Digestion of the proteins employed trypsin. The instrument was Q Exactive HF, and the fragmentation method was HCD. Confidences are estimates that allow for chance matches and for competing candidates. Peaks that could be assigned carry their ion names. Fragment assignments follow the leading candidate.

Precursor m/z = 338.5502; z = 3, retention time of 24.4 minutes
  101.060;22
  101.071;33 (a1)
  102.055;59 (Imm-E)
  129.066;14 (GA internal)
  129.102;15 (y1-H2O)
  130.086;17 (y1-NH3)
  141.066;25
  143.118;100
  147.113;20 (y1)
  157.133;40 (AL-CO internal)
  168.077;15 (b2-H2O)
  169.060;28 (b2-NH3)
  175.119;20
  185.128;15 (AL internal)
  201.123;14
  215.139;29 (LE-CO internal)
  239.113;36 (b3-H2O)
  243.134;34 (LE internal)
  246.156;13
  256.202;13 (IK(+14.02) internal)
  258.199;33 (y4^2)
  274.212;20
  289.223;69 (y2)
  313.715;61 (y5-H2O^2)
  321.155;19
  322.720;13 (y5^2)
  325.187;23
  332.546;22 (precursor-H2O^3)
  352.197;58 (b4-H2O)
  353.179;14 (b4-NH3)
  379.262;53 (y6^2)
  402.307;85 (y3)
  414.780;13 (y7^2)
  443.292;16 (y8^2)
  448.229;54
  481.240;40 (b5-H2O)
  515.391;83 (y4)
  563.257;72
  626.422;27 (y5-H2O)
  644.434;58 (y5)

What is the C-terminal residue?
K = lysine.

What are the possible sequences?
#1 QGALELIK(+14.02)K, 0.90

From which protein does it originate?
Complement C3 (C3, P01024), residues 1043 to 1051.

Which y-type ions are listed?
y1, y2, y3, y4, y5, y6, y7 and y8.